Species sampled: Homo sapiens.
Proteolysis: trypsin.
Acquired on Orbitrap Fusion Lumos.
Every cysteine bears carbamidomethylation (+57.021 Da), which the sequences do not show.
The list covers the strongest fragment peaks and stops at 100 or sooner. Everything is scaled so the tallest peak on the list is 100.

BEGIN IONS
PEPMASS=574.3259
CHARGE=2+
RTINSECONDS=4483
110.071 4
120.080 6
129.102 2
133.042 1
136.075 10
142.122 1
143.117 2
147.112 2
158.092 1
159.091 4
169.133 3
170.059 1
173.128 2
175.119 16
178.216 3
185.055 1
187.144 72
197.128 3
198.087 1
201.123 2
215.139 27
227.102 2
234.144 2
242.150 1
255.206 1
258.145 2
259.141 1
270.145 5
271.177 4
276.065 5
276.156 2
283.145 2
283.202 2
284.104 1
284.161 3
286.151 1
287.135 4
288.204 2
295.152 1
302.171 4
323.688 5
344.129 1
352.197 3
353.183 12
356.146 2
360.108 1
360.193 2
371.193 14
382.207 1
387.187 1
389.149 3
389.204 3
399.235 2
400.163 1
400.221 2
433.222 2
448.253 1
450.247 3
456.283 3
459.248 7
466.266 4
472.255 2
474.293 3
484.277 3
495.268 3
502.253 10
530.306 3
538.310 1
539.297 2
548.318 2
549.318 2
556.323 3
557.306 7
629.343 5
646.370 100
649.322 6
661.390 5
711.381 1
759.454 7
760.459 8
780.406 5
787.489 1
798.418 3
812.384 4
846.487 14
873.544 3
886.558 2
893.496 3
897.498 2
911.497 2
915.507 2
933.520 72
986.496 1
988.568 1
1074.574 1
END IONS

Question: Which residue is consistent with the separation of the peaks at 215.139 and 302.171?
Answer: For a gap of 87.032, the match is serine (S), with residue mass 87.032.

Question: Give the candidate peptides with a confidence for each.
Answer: TLSSIPVFQR, 99%

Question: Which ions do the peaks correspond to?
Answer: 175.119: y1, 450.247: y3, 549.318: y4, 646.370: y5, 323.688: y5 2+, 759.454: y6, 846.487: y7, 933.520: y8, 215.139: b2, 302.171: b3, 389.204: b4, 158.092: y1-NH3, 286.151: y2-NH3, 433.222: y3-NH3, 629.343: y5-NH3, 915.507: y8-H2O, 197.128: b2-H2O, 284.161: b3-H2O, 371.193: b4-H2O, 484.277: b5-H2O, 187.144: a2, 173.128: LS-CO internal, 201.123: LS internal, 472.255: PVFQ internal, 120.080: immonium F

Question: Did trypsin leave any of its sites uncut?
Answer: None present.

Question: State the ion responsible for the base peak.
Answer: That peak, m/z 646.370, is y5: the last 5 residues (PVFQR), charge 1+.